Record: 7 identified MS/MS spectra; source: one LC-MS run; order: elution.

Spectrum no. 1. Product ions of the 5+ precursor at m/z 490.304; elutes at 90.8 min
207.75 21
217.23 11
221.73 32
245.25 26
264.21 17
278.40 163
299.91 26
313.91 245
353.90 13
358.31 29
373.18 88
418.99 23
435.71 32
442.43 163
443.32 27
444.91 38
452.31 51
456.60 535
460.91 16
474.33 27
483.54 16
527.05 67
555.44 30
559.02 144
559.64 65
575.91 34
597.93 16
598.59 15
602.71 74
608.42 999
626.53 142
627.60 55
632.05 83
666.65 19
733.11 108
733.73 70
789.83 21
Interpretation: [TMTpro]-HLAPFLPNHPVISLK[TMTpro]R
P(correct): 99%
Could also be: none
Stretches of unproven order: P4-L6, N8-H9, P10-R16
Labelled peaks:
559.02 y7^2
456.60 y9^3
733.11 y10^2
632.05 y14^3
442.43 b1
221.73 b1^2
555.44 b2
278.40 b2^2
626.53 b3
313.91 b3^2
608.42 y13^3 or b3-H2O
443.32 b1 iso1

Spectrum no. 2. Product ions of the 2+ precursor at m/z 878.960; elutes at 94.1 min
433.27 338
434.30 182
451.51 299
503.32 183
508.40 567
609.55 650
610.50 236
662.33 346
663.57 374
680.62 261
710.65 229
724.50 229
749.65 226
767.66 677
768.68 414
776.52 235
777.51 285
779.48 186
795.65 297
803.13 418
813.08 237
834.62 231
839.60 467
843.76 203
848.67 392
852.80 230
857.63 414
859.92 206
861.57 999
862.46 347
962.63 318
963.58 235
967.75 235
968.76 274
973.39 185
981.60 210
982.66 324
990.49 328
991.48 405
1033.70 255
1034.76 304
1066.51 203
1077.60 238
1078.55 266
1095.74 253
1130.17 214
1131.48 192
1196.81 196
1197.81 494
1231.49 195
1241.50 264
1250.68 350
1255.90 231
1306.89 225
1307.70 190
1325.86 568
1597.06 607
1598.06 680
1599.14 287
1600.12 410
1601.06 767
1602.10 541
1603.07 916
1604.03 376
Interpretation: [TMTpro]-QQYAWLC[Carbamidomethyl]SQLR
P(correct): 99%
Could also be: none
Stretches of unproven order: S8-R11
Labelled peaks:
503.32 y4
663.57 y5
776.52 y6
962.63 y7
1033.70 y8
1196.81 y9
433.27 b1
724.50 b3
795.65 b4
981.60 b5
777.51 b4-H2O
1077.60 b6-NH3

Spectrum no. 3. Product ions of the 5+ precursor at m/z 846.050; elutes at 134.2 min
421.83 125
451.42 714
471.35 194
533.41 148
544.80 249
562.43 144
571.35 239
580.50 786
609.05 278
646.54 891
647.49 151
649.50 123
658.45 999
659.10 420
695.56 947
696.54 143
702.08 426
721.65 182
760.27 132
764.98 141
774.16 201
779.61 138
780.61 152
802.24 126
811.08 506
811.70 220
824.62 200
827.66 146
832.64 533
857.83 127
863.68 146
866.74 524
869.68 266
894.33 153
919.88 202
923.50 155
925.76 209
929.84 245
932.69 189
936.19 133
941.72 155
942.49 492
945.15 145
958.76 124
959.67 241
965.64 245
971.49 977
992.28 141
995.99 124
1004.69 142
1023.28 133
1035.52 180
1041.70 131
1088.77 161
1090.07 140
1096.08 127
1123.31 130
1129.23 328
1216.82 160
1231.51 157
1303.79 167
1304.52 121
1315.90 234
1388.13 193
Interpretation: [TMTpro]-VELPSEEQVSGSQGPSEEK[TMTpro]PAPLATEVFDEK[TMTpro]
P(correct): 99%
Could also be: none
Stretches of unproven order: V1-E2, P4-E6, G11-G14, P15-S16, E18-K19, P20-A21, P22-E26
Labelled peaks:
451.42 y1
580.50 y2
695.56 y3
421.83 y4^2
941.72 y5
811.08 y12^2
832.64 y17^3
942.49 y21^3
971.49 y22^3
533.41 b2
646.54 b3
959.67 b6
1088.77 b7
1216.82 b8
1315.90 b9
658.45 b9^2
702.08 b10^2
866.74 b14^2
958.76 b16^2
1023.28 b17^2
1303.79 b19^2
1388.13 b21^2
562.43 y2-H2O
647.49 b3 iso1
696.54 y3 iso1

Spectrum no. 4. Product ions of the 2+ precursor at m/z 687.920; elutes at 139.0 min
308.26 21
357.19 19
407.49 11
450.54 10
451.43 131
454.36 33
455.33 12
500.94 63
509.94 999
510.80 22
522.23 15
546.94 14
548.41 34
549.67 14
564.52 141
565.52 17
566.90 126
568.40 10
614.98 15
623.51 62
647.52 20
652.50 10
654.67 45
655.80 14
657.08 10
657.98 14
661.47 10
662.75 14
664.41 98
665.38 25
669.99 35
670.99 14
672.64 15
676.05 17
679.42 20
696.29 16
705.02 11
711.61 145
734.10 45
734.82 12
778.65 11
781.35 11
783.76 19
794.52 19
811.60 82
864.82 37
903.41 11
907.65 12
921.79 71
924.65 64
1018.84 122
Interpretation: [Acetyl]-SLNPPIFLK[TMTpro]
P(correct): 99%
Could also be: none
Stretches of unproven order: P5-I6
Labelled peaks:
451.43 y1
564.52 y2
711.61 y3
921.79 y5
1018.84 y6
509.94 y6^2
566.90 y7^2
623.51 y8^2
454.36 b4
664.41 b6
811.60 b7
924.65 b8
647.52 b6-NH3
455.33 b4 iso1
565.52 y2 iso1
665.38 b6 iso1

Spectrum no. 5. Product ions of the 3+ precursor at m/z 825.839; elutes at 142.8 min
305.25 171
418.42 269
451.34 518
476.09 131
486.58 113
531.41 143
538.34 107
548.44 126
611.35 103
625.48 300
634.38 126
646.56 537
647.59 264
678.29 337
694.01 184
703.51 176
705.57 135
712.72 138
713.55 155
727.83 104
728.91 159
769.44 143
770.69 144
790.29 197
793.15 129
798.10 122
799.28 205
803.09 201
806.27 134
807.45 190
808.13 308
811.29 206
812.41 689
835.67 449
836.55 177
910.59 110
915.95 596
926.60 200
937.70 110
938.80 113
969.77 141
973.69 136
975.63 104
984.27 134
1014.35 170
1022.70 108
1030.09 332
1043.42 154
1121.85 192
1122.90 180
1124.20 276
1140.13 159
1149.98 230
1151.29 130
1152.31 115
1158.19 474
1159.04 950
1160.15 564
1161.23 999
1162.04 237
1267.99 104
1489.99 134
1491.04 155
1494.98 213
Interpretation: [TMTpro]-ILDGFSLASK[TMTpro]PLSSK[TMTpro]
P(correct): 99%
Could also be: none
Stretches of unproven order: F5-S6, P11-L12
Labelled peaks:
451.34 y1
538.34 y2
625.48 y3
835.67 y5
1267.99 y6
678.29 y7^2
713.55 y8^2
476.09 y8^3
915.95 y12^2
1030.09 y14^2
418.42 b1
531.41 b2
646.56 b3
703.51 b4
937.70 b6
1121.85 b8
969.77 b13^2
812.41 b10-H2O^2
647.59 b3 iso1
836.55 y5 iso1

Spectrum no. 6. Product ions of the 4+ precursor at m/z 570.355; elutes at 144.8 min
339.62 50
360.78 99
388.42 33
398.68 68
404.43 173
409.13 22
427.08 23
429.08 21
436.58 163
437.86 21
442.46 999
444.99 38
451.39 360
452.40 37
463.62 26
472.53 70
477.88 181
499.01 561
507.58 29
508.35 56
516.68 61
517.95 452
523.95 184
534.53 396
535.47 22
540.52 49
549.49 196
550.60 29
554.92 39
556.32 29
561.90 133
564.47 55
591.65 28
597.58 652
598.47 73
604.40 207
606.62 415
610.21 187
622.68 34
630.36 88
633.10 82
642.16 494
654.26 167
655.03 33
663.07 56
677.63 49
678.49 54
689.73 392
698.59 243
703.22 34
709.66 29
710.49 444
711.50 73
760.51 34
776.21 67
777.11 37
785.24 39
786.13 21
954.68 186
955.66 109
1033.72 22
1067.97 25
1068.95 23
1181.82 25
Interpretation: [TMTpro]-EYLPFLNTLK[TMTpro]K[TMTpro]
P(correct): 99%
Could also be: none
Stretches of unproven order: E1-L3
Labelled peaks:
451.39 y1
499.01 y3^2
549.49 y4^2
606.62 y5^2
663.07 y6^2
785.24 y8^2
523.95 y8^3
710.49 b3
404.43 b4^2
954.68 b5
477.88 b5^2
534.53 b6^2
1181.82 b7
591.65 b7^2
642.16 b8^2
698.59 b9^2
654.26 y6-H2O^2
436.58 y6-H2O^3
633.10 b8-H2O^2
689.73 b9-H2O^2
442.46 y6^3 or y2^2
597.58 b2 or y5-H2O^2
452.40 y1 iso1
711.50 b3 iso1
955.66 b5 iso1

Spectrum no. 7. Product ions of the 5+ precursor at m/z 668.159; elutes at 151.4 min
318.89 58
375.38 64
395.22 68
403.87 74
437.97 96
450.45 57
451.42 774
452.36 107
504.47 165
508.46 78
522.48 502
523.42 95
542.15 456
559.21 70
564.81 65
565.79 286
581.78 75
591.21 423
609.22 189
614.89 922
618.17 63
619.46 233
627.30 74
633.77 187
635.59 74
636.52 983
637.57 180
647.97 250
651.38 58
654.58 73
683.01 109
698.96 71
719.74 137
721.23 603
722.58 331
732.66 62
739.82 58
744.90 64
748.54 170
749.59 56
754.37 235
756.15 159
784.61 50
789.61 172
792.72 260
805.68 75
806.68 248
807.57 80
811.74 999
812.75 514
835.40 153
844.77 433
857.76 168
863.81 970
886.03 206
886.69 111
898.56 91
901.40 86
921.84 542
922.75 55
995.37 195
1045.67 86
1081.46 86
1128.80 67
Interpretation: [TMTpro]-HLVGGERDPMNLFAFGDVDGVGINAK[TMTpro]
P(correct): 99%
Could also be: none
Stretches of unproven order: H1-V3, G4-P9
Labelled peaks:
451.42 y1
522.48 y2
636.52 y3
375.38 y4^2
806.68 y5
403.87 y5^2
857.76 y14^2
654.58 b3
633.77 b9^2
698.96 b10^2
756.15 b11^2
886.03 b13^2
591.21 b13^3
921.84 b14^2
614.89 b14^3
995.37 b15^2
683.01 b16^3
1081.46 b17^2
721.23 b17^3
754.37 b18^3
792.72 b19^3
811.74 b20^3
844.77 b21^3
863.81 b22^3
901.40 b23^3
504.47 y2-H2O
619.46 y3-NH3
789.61 y5-NH3
452.36 y1 iso1
523.42 y2 iso1
637.57 y3 iso1
807.57 y5 iso1

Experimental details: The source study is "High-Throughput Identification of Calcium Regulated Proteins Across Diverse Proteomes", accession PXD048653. Sampled organism(s): Homo sapiens. Proteome integral solubility alteration (PISA) thermal stability assays were used to find proteins whose thermostability changes with calcium, across human cell lysate, yeast lysate and mouse mitochondria. In these runs, HEK293T lysates treated with EGTA, calcium, magnesium or calcium plus magnesium were heated over a 42-62 °C gradient, and the soluble fractions were TMTpro-multiplexed and fractionated. Experimental condition: strain: HEK293T; material: cell lysate, soluble fraction after heating; treatment: thermal gradient 42-62 °C (PISA). The proteins were cleaved with trypsin. These are CID spectra acquired on Orbitrap Eclipse. Fragment tolerance: 0.5 m/z.